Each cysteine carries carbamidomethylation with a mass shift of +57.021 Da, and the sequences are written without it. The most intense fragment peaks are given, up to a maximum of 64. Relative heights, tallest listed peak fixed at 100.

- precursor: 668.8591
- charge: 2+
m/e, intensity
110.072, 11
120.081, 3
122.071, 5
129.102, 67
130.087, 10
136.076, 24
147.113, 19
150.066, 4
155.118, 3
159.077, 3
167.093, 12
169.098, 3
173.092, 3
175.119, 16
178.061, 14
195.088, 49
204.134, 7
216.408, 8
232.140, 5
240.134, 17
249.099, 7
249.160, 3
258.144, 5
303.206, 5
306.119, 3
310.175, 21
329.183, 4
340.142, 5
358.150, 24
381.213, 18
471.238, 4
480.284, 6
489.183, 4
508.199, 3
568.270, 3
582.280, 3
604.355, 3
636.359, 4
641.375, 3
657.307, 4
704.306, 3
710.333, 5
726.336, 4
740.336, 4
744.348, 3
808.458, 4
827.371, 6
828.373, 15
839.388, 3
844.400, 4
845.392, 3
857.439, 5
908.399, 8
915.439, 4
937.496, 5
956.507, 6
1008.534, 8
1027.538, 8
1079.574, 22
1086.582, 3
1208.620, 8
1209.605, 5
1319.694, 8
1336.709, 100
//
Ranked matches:
1) KEAAENTLVAYK, probability 99%
PTMs: none; Theoretical neutral mass: 1335.7034 Da; Error: +0.2 ppm; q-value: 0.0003; Measured neutral mass: 1335.704 Da; Residues the ladder does not order: N6-T7
Annotation: 129.102 (y1-H2O), 130.087 (y1-NH3), 136.076 (imm(Y)), 147.113 (y1), 240.134 (b2-H2O), 258.144 (b2), 310.175 (y2), 329.183 (b3), 381.213 (y3), 480.284 (y4), 726.336 (b7-H2O), 744.348 (b7), 808.458 (y7), 857.439 (b8), 937.496 (y8), 956.507 (b9), 1008.534 (y9), 1027.538 (b10), 1079.574 (y10), 1208.620 (y11), 1336.709 (parent)

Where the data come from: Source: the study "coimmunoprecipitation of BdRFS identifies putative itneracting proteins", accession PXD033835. Sample from Brachypodium distachyon. Sample conditions: material: leaf; health: healthy; extract: co-immunoprecipitation eluate, in-gel trypsin digest. Digestion enzyme: trypsin. MS instrument: Q Exactive HF. The peak lists were processed by MaxQuant, which moves fragments of known charge to their 1+ m/z.